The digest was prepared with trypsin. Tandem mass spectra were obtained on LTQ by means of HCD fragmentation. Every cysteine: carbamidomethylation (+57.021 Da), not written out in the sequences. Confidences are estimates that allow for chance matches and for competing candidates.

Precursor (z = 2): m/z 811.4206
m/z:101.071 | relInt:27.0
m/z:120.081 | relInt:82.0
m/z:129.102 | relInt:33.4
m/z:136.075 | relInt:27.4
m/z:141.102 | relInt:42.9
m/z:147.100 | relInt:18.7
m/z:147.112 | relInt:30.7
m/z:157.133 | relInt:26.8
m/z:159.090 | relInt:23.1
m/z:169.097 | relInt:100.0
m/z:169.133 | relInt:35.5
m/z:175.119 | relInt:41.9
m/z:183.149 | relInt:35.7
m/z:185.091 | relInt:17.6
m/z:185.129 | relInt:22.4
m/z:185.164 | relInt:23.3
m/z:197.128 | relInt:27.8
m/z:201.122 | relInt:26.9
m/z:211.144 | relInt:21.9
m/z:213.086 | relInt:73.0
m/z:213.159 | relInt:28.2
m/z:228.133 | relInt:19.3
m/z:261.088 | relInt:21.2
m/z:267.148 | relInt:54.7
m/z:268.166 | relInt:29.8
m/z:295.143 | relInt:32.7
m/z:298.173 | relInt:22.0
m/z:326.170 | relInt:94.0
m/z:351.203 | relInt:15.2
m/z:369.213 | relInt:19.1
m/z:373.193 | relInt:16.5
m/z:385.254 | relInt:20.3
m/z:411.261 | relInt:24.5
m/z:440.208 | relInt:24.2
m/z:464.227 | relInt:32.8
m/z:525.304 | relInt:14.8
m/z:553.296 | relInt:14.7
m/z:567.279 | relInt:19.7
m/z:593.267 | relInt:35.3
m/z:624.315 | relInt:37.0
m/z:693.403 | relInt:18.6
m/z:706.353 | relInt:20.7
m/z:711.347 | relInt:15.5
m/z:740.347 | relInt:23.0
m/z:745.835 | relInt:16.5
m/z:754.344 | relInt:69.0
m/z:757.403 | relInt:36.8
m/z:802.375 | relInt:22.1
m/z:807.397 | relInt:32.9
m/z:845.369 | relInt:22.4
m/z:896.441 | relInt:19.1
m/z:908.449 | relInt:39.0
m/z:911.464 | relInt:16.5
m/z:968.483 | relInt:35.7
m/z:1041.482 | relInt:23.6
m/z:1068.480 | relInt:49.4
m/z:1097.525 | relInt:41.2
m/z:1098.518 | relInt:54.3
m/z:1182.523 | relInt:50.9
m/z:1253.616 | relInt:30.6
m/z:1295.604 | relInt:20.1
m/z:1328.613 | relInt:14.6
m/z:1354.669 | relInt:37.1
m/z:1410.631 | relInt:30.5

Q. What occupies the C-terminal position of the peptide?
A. Lysine [K].

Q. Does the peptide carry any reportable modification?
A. None to report.

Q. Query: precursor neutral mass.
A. Applying (m/z − 1.00728) × 2 yields 1620.827 Da.

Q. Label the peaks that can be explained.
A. 147.112 [y1 +K] | 624.315 [y5] | 711.347 [y6 +S] | 911.464 [y8 +SL] | 968.483 [y9 +G] | 1097.525 [y10 +E] | 1253.616 [y12 +GV] | 1354.669 [y13 +T] | 169.097 [b2 +AP] | 268.166 [b3 +V] | 369.213 [b4 +T] | 525.304 [b6 +GV] | 129.102 [y1-H2O] | 807.397 [y7-NH3] | 351.203 [b4-H2O] | 141.102 [a2] | 120.081 [Imm-F]

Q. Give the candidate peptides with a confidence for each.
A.
1) APVTGVEGSLSGCLFK (confidence 99%)
Probably mixed in: LPDLNCTTIESAMR (2+, m/z 810.90): 175.119 [y1] | 211.144 [b2] | 326.170 [b3] | 464.227 [y4] | 553.296 [b5] | 593.267 [y5] | 706.353 [y6] | 908.449 [y8] | 1068.480 [y9] | 1182.523 [y10] | 1295.604 [y11] | 1410.631 [y12]